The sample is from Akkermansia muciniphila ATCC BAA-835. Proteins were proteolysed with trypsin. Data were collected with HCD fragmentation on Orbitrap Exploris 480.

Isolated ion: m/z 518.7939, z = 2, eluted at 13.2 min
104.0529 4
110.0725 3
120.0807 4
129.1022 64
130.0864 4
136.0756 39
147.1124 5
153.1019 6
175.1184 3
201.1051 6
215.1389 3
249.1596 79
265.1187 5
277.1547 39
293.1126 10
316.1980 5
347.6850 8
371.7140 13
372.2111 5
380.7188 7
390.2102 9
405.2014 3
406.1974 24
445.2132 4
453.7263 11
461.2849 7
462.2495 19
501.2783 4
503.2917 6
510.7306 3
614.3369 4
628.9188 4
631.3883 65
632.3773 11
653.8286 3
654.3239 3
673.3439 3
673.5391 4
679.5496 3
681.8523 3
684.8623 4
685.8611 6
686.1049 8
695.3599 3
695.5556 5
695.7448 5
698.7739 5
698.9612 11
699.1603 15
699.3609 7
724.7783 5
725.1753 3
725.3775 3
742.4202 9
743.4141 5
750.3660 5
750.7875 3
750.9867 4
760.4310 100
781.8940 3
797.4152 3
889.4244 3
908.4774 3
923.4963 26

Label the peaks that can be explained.
147.1124 y1 +K
461.2849 y4 +GTR
631.3883 y6 +LG
316.1980 y6++
760.4310 y7 +E
380.7188 y7++
923.4963 y8 +Y
462.2495 y8++
277.1547 b2 +LY
406.1974 b3 +E
129.1022 y1-H2O
130.0864 y1-NH3
742.4202 y7-H2O
371.7140 y7-H2O++
249.1596 a2
265.1187 int YE-CO
293.1126 int YE
136.0756 imm Y

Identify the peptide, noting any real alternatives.
LYELGGTRK (99%)